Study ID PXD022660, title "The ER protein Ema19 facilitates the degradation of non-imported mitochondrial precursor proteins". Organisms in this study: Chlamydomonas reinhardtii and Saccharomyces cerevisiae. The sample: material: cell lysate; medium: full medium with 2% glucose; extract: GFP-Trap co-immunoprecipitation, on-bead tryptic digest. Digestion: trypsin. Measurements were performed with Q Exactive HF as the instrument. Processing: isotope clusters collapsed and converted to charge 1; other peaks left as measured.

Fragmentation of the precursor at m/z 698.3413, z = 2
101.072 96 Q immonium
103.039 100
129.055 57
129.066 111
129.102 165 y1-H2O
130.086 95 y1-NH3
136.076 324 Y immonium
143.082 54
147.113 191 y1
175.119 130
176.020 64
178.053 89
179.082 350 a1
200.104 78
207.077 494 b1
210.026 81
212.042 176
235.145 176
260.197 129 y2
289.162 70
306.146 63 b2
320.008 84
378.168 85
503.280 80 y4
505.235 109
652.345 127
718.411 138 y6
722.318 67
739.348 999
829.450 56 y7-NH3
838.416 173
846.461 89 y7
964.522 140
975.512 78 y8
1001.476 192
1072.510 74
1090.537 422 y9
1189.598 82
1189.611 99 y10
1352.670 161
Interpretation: (carb)-YVDEQSKNELK (confidence 80%)
Precursor neutral mass: 1394.668 Da